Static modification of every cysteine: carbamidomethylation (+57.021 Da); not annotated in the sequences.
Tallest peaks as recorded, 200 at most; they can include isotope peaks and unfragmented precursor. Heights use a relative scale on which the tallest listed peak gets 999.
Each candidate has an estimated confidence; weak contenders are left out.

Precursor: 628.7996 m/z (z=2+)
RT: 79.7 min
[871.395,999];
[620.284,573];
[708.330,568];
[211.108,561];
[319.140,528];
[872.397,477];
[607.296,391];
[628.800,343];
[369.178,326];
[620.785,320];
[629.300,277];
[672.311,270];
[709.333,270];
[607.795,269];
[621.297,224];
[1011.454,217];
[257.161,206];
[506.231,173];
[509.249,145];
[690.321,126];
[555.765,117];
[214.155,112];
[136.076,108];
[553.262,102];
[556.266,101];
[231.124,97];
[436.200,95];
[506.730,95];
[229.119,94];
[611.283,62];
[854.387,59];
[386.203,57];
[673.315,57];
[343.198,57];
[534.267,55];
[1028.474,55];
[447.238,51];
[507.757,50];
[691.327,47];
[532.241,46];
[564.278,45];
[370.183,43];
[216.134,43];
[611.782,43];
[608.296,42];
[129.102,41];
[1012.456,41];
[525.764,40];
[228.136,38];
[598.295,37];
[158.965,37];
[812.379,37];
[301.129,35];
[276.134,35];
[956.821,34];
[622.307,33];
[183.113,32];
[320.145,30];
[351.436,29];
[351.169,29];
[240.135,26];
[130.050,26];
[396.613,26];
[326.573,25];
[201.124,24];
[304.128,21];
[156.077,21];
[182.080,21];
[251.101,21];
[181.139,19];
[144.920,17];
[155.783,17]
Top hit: [+43.0058]-SVRYSSSKHY
Match probability: 90%
Competing matches: none
PTMs: carbamylation on the N-terminus
Monoisotopic mass: 1255.5945 Da
Error: -7.9 ppm
Bonds covered: 7 of 9
Protein's organism: Homo sapiens
Neutral mass: 1255.585 Da
Annotated peaks:
y7 871.395
prec-NH3(2+) 620.284
y6 708.330
y2 319.140
y7 isotope 872.397
prec(2+) 628.800
prec-NH3(2+) isotope 620.785
prec(2+) isotope 629.300
y6 isotope 709.333
y5 621.297
y6-H2O 690.321
immonium Y 136.076
y7(2+) 436.200
y4 534.267
y3 447.238
y6-H2O isotope 691.327
internal-SK 216.134
y2-H2O 301.129
y2 isotope 320.145
y1 182.080
internal-YS 251.101

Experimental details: Sample: Homo sapiens. Conditions of this sample: material: cultured cells; health: ovarian cancer; method: spike-in SILAC, Q Exactive. Fragmented using HCD.